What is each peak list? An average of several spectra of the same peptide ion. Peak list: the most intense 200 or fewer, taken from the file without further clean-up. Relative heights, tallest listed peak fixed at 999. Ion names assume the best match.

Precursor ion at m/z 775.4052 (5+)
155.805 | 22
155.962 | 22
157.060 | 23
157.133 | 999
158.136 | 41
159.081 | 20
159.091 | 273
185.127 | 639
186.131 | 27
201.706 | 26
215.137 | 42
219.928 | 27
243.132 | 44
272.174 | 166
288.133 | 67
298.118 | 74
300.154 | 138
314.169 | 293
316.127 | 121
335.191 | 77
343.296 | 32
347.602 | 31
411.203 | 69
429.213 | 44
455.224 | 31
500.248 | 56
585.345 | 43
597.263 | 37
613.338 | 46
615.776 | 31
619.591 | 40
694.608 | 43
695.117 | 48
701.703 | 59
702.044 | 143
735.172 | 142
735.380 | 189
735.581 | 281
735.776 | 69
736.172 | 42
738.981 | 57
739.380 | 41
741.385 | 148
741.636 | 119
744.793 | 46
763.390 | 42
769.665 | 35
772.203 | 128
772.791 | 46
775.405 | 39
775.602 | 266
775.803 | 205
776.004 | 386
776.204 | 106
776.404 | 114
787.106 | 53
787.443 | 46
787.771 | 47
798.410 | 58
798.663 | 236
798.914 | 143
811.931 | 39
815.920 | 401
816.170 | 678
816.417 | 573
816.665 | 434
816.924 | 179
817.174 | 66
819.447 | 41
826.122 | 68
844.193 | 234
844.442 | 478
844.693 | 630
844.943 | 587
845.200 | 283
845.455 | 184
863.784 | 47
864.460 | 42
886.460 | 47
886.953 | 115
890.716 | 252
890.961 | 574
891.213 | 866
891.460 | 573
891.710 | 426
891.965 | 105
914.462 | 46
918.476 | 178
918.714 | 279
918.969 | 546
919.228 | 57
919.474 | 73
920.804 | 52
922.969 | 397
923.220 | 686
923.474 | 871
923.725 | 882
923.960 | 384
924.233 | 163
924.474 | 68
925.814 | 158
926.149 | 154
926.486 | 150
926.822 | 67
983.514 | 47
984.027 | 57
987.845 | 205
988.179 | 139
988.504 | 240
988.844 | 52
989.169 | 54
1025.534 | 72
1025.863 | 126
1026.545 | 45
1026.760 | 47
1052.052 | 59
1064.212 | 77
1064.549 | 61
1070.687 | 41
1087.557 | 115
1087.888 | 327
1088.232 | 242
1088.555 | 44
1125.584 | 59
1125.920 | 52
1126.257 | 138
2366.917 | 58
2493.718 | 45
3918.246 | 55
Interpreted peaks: 335.191 (y3), 1052.052 (y18^2), 701.703 (y18^3), 787.106 (y20^3), 863.784 (y22^3), 925.814 (y23^3), 987.845 (y24^3), 1025.534 (y25^3), 1087.557 (y27^3), 185.127 (b2), 314.169 (b3), 500.248 (b4), 613.338 (b5), 159.091 (y3-H2O^2), 157.133 (a2), 585.345 (a5), 775.405 (parent^5), 158.136 (a2 iso1), 186.131 (b2 iso1), 702.044 (y18^3 iso1), 787.443 (y20^3 iso1), 787.771 (y20^3 iso2), 926.149 (y23^3 iso1), 926.486 (y23^3 iso2), 926.822 (y23^3 iso3), 988.179 (y24^3 iso1), 988.504 (y24^3 iso2), 988.844 (y24^3 iso3), 1025.863 (y25^3 iso1), 1087.888 (y27^3 iso1), 1088.232 (y27^3 iso2), 1088.555 (y27^3 iso3)
First choice: ALEWLADIWWDDKKHYNPSLKDRLTISKDTSK
Conf.: very likely, 90%
Close rivals: none close
Calculated mass: 3871.9897 Da
Share of listed intensity explained: 22%
Backbone bonds with an ion: 11 of 31
Stretches of unproven order: A1-L2, A6-D7, H15-D29, T30-K32

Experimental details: The method of fragmentation was HCD.